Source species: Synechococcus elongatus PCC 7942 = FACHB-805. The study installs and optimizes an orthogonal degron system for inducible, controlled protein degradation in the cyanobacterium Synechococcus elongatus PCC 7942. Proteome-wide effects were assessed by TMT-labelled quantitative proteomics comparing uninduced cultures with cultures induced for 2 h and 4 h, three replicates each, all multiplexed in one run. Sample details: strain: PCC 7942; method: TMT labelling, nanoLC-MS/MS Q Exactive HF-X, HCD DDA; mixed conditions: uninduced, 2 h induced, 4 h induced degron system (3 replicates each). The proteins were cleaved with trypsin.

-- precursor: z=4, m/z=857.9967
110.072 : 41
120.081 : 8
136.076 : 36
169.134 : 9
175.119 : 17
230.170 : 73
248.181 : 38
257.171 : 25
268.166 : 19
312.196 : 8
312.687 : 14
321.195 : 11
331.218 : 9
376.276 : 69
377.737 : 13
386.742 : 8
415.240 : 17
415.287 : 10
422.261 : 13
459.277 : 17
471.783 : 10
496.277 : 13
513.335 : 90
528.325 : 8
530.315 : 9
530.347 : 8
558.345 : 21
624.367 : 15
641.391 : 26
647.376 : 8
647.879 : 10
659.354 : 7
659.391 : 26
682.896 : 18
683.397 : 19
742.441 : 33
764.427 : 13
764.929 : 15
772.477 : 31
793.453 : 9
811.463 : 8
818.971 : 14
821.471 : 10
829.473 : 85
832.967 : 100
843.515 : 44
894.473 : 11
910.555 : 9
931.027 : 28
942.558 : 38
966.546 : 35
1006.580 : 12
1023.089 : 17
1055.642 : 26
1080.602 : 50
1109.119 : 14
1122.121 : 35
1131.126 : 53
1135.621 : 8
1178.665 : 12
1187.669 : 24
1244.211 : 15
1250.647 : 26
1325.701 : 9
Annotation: 110.072 imm. H, 136.076 imm. Y, 230.170 intact tag, 257.171 y2^2+, 268.166 internal-PVA, 312.687 y3-NH3^2+, 331.218 b1, 376.276 y1, 415.240 y5^2+, 415.287 internal-GK[TMT6plex], 459.277 b2, 471.783 y6^2+, 496.277 internal-PVAID, 513.335 y2, 528.325 y7^2+, 530.315 internal-DGK[TMT6plex], 530.347 a3, 558.345 b3, 624.367 y3-NH3, 641.391 y3, 659.354 internal-EDGK[TMT6plex], 659.391 b4, 742.441 y4, 772.477 b5, 811.463 y5-H2O, 829.473 y5, 832.967 b11^2+, 843.515 b6, 931.027 b13^2+, 942.558 y6, 966.546 b14^2+, 1006.580 b7, 1023.089 b15^2+, 1055.642 y7, 1080.602 b16^2+, 1122.121 b17-H2O^2+, 1131.126 b17^2+, 1135.621 b8, 1178.665 b18-H2O^2+, 1187.669 b18^2+, 1244.211 b19^2+, 1250.647 b9
Matches:
#1 [TMT6plex]-TQVTIAYEDGK[TMT6plex]PVAIDTILISTQHK[TMT6plex] (secure, 99%)
Molecular formula: C146[13C]12H261N34[15N]3O46
Monoisotopic mass: 3427.9535 Da
Precursor mass error: +1.2 ppm
Share of listed intensity explained: 81%
Backbone bonds with an ion: 22 of 24
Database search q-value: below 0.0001